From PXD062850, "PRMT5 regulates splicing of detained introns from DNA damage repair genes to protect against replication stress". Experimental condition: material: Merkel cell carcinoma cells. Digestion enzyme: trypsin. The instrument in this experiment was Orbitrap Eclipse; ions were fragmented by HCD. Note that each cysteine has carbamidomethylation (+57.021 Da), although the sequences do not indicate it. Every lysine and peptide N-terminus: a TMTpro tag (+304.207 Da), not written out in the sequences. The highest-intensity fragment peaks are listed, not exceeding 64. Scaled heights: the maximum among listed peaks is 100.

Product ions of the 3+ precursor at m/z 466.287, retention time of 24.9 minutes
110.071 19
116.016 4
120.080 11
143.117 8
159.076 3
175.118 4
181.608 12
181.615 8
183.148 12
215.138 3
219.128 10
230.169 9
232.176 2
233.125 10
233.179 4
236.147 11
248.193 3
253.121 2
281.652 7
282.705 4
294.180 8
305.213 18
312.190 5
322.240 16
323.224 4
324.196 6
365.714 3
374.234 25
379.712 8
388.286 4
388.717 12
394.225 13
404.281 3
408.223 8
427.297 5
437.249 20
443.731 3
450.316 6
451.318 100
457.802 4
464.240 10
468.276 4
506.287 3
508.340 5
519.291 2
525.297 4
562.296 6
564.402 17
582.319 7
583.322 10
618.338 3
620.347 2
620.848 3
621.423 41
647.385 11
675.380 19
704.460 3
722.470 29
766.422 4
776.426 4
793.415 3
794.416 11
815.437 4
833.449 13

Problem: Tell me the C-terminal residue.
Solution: The residue is lysine (K).

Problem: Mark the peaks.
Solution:
- y1, 451.318
- y3, 621.423
- y4, 722.470
- a1, 437.249
- b3, 675.380
- intact tag, 305.213
- y2, 564.402
- b5, 833.449
- a3, 647.385
- internal-PLT-H2O, 294.180
- b2, 562.296
- internal-PLT, 312.190
- b4, 776.426
- b5-H2O, 815.437
- y6-H2O(2+), 457.802
- y2(2+), 282.705
- internal-TG, 159.076
- y4-H2O, 704.460
- internal-LT, 215.138

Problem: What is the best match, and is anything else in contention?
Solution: {"CPLTGLK": "99%"}

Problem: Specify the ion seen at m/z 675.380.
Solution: Ion: b3. m/z: 675.380. Corresponds to the first 3 residues (CPL), charge 1+.

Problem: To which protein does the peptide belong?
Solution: Trafficking protein particle complex subunit 8 (TRAPPC8, Q9Y2L5), residues 943 to 949.